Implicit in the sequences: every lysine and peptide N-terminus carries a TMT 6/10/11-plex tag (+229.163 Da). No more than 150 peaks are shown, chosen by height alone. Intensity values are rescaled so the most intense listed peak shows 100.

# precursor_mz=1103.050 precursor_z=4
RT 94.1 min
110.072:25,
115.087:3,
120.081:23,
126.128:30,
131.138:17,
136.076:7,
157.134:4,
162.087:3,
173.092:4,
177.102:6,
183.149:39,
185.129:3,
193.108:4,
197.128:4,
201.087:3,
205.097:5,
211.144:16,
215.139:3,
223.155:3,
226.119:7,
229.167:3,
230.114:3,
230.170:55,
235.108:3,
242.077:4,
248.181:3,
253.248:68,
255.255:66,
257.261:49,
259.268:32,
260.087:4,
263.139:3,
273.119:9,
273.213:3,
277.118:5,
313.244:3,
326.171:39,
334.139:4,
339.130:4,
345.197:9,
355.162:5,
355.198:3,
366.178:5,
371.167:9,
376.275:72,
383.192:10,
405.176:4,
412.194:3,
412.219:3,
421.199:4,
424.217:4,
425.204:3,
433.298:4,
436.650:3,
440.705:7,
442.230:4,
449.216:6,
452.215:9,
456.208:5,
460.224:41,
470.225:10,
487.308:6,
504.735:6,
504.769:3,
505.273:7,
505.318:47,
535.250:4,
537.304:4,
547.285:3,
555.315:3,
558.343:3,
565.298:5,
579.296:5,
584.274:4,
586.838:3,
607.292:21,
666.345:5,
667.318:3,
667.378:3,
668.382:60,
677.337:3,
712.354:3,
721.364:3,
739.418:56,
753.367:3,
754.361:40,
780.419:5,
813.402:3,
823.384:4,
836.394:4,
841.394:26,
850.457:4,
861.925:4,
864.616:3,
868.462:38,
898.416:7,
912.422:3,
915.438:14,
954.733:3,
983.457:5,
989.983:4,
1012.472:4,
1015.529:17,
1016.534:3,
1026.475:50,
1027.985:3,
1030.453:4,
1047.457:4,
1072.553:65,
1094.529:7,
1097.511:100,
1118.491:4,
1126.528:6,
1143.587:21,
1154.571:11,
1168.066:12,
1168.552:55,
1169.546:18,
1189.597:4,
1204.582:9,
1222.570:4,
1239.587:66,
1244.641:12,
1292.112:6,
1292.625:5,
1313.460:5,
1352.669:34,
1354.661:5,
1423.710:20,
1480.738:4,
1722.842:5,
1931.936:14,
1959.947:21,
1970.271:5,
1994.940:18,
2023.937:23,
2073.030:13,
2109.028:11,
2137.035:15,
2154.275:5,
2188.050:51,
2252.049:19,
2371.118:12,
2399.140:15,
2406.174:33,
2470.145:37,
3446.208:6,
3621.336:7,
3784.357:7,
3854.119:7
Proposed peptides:
1. DDFFSGQAAALAGGTTM[Oxidation]HIDFAIPIDGSLTAGFEAYEK	99%
Theoretical neutral mass: 4408.1615 Da; Explained intensity: 69%; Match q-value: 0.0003; Measured neutral mass: 4408.171 Da
Ions assigned: 110.072 imm H | 120.081 imm F | 126.128 reporter | 131.138 reporter | 136.076 imm Y | 157.134 int. AL-CO | 173.092 int. TA | 177.102 int. GF-CO | 183.149 int. IP-CO | 185.129 int. AL | 197.128 int. LT-H2O | 201.087 int. EA | 205.097 int. GF | 211.144 int. IP | 215.139 int. LT | 230.114 int. TAG | 230.170 tag ion | 235.108 int. FS | 242.077 int. DGS-H2O | 260.087 int. DGS | 273.119 int. SGQ | 277.118 int. FE | 326.171 int. PID | 334.139 int. DFA | 345.197 b1 | 366.178 int. HID | 376.275 y1 | 383.192 int. PIDG | 405.176 int. AGFE | 460.224 b2 | 470.225 int. PIDGS | 487.308 y2-H2O | 505.318 y2 | 579.296 a3 | 607.292 b3 | 668.382 y3 | 739.418 y4 | 754.361 b4 | 813.402 a5 | 823.384 b5-H2O | 841.394 b5 | 850.457 y5-H2O | 868.462 y5 | 898.416 b6 | 1012.472 b18++ | 1015.529 y6 | 1016.534 y6 M+1 | 1026.475 b7 | 1072.553 y7 | 1097.511 b8 | 1126.528 b20++ | 1143.587 y8 | 1168.552 b9 | 1169.546 b9 M+1 | 1239.587 b10 | 1244.641 y9 | 1292.112 b23++ | 1352.669 b11 | 1423.710 b12 | 1480.738 b13 | 1959.947 b18-CH4SO | 2023.937 b18 | 2073.030 b19-CH4SO | 2109.028 a19 | 2137.035 b19 | 2188.050 b20-CH4SO | 2252.049 b20 | 2470.145 b22

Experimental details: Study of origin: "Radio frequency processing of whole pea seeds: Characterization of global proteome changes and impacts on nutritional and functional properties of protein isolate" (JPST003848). organism=Lathyrus oleraceus subsp. oleraceus. Conditions of this sample: material: seed protein isolate. The proteins underwent trypsin digestion. Analysis was carried out on Q Exactive.